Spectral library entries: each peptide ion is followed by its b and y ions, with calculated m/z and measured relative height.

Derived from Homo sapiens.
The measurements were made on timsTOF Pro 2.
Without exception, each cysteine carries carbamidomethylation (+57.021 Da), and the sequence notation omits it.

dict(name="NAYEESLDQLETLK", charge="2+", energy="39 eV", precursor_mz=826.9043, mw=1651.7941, mz=np.array([349.151,361.245,478.193,490.287,603.371,607.236,694.268,731.430,807.352,846.457,922.379,959.541,1046.573,1163.521,1175.615,1292.564,1304.658,1467.721]), int=np.array([100,36,38,34,48,48,29,8,21,31,42,40,60,15,58,20,58,15]), annotation=["b3","y3","b4","y4","y5","b5","b6","y6","b7","y7","b8","y8","y9","b10","y10","b11","y11","y12"])

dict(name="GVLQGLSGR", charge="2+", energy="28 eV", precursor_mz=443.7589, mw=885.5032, mz=np.array([232.140,319.172,432.257,455.261,489.278,617.337,712.399,730.421]), int=np.array([12,16,21,15,75,100,15,40]), annotation=["y2","y3","y4","b5","y5","y6","b8","y7"])

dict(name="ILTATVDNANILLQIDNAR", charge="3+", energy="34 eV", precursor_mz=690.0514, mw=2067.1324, mz=np.array([227.175,328.223,360.199,475.226,500.308,588.310,599.376,714.403,716.369,828.446,829.453,899.483,942.537,1013.526,1055.621,1126.610,1169.664,1239.694,1240.701]), int=np.array([28,26,24,35,45,30,23,16,100,22,36,20,23,38,29,23,5,9,13]), annotation=["b2","b3","y3","y4","b5","y5","b6","b7","y6","b8","y7","b9","y8","b10","y9","b11","y10","b12","y11"])